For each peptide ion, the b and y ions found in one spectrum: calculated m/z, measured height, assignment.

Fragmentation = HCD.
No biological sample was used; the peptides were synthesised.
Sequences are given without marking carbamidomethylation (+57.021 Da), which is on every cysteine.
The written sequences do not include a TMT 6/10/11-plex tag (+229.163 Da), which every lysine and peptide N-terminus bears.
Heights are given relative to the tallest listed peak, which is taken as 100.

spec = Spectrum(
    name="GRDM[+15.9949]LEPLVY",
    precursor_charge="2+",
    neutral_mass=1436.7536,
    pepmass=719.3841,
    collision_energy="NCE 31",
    ions={182.081: (10, "y1"), 281.150: (18, "y2"), 409.723: (3, "b5²⁺"), 443.293: (1, "b2"), 474.245: (38, "b6²⁺"), 491.286: (25, "y4"), 522.771: (36, "b7²⁺"), 558.320: (17, "b3"), 579.313: (100, "b8²⁺"), 620.329: (2, "y5"), 628.847: (67, "b9²⁺"), 818.439: (2, "b5"), 947.482: (21, "b6"), 1157.619: (18, "b8"), 1256.687: (3, "b9")}
)

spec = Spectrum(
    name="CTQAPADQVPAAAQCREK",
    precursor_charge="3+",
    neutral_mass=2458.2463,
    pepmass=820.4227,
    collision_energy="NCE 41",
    ions={331.213: (2, "y3²⁺"), 376.276: (16, "y1"), 390.201: (37, "b1"), 491.249: (20, "b2"), 505.318: (9, "y2"), 546.295: (3, "y7²⁺"), 619.307: (75, "b3"), 630.340: (34, "y9²⁺"), 679.874: (5, "y10²⁺"), 690.344: (100, "b4"), 743.904: (10, "y11²⁺"), 787.397: (2, "b5"), 821.450: (5, "y4"), 858.434: (9, "b6"), 885.462: (10, "y14²⁺"), 920.980: (3, "y15²⁺"), 949.509: (3, "y5"), 973.461: (33, "b7"), 1020.546: (7, "y6"), 1091.583: (6, "y7"), 1101.520: (14, "b8"), 1162.620: (4, "y8"), 1200.588: (5, "b9"), 1259.673: (53, "y9"), 1358.741: (3, "y10")}
)

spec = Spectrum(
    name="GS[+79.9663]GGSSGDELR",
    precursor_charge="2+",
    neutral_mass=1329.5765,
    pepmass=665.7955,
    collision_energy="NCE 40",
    ions={175.119: (100, "y1"), 287.192: (20, "b1"), 288.203: (84, "y2"), 417.246: (66, "y3"), 568.233: (5, "b4"), 589.294: (6, "y5"), 820.380: (6, "y8"), 877.401: (24, "y9"), 914.345: (6, "b8"), 1043.388: (4, "b9")}
)

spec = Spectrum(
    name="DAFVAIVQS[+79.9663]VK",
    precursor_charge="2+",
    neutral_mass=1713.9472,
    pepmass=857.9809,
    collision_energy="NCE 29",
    ions={345.197: (37, "b1"), 376.276: (100, "y1"), 416.234: (28, "b2"), 475.344: (64, "y2"), 563.303: (47, "b3"), 662.371: (66, "b4"), 733.408: (85, "b5"), 846.492: (87, "b6"), 869.469: (15, "y5"), 945.561: (50, "b7"), 1053.591: (14, "y7"), 1073.619: (26, "b8")}
)

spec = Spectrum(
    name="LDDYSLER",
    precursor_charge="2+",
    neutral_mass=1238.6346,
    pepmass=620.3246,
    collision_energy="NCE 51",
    ions={175.119: (73, "y1"), 304.162: (10, "y2"), 343.254: (12, "b1"), 417.246: (3, "y3"), 458.281: (31, "b2"), 504.278: (3, "y4"), 573.308: (100, "b3"), 667.341: (14, "y5"), 736.371: (11, "b4"), 782.368: (4, "y6"), 823.404: (4, "b5")}
)

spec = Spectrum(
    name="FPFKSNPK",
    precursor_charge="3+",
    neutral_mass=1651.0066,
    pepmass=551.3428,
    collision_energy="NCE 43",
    ions={237.168: (2, "y2²⁺"), 376.276: (31, "y1"), 377.239: (74, "b1"), 473.328: (100, "y2"), 489.812: (5, "b4²⁺"), 516.334: (10, "y5²⁺"), 533.328: (8, "b5²⁺"), 587.371: (12, "y3"), 589.869: (10, "y6²⁺"), 590.350: (15, "b6²⁺"), 621.360: (7, "b3"), 638.395: (77, "y7²⁺"), 674.403: (26, "y4"), 1179.693: (2, "b6")}
)

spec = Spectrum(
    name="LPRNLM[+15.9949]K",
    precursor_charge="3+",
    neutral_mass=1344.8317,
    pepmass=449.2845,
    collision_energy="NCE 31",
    ions={262.159: (6, "y2²⁺"), 298.708: (52, "b3²⁺"), 318.701: (13, "y3²⁺"), 343.254: (64, "b1"), 355.729: (26, "b4²⁺"), 375.723: (2, "y4²⁺"), 376.276: (100, "y1"), 412.271: (9, "b5²⁺"), 440.307: (5, "b2"), 485.789: (10, "b6²⁺"), 502.300: (41, "y6²⁺"), 523.311: (43, "y2"), 636.395: (11, "y3"), 750.438: (8, "y4")}
)

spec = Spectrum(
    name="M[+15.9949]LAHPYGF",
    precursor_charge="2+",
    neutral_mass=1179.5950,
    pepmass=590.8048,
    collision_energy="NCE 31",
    ions={166.086: (4, "y1"), 223.108: (4, "y2"), 349.696: (51, "b4²⁺"), 377.206: (7, "b1"), 386.171: (17, "y3"), 398.223: (10, "b5²⁺"), 479.755: (15, "b6²⁺"), 483.224: (76, "y4"), 490.290: (10, "b2"), 508.265: (11, "b7²⁺"), 561.327: (51, "b3"), 620.283: (3, "y5"), 698.386: (100, "b4"), 804.404: (1, "y7")}
)